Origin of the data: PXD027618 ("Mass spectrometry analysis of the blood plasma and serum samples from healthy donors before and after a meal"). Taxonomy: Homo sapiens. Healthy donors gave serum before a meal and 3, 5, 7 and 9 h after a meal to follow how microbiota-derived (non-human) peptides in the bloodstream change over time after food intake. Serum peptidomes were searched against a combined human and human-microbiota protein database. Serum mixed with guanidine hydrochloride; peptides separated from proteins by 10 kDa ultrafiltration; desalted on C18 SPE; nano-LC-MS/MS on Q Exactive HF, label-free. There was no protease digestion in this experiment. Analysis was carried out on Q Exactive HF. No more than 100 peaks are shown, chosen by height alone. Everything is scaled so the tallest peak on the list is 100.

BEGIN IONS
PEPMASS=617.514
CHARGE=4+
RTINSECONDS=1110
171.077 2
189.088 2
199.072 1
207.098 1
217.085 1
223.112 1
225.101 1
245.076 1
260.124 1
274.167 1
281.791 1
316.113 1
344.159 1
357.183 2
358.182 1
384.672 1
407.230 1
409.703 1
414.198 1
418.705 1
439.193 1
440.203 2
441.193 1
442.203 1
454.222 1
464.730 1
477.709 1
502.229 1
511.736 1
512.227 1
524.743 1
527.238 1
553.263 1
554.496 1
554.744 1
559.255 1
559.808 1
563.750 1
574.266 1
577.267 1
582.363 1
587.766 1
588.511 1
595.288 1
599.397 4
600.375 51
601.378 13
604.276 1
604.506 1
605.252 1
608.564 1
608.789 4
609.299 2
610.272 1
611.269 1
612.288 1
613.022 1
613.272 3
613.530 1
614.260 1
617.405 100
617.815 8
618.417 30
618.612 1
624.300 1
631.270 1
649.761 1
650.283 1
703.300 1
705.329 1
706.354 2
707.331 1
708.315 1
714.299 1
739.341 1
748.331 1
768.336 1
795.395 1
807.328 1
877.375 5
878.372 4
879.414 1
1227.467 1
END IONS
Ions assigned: a2+ = 189.088, b2-H2O+ = 199.072, y2+ = 207.098, b2+ = 217.085, y3+ = 344.159, y7++ = 384.672, b4-H2O+ = 414.198, b7-H2O++ = 418.705, b8-H2O++ = 454.222, y9++ = 477.709, y5+ = 502.229, b9-H2O++ = 511.736, b9-NH3++ = 512.227, b5-H2O+ = 577.267, b5+ = 595.288, y12-H2O++ = 605.252, prec-H2O++++ = 613.022, prec-NH3++++ = 613.272, y12++ = 614.260, y6+ = 631.270, y13++ = 649.761, b6-NH3+ = 706.354, y14++ = 714.299, b14-H2O++ = 748.331, y7+ = 768.336, y16++ = 807.328, y12+ = 1227.467
Match: ESKSYKMADEAGSEADHEGTHST (high)
PTMs: none
Formula: C99H151N29O43S
Matched intensity: 9%
Bonds covered: 12 of 22
Order taken from the database: E1-S2, K3-Y5, K6-M7, A8-D9, G12-E14, A15-D16, G19-T20, S22-T23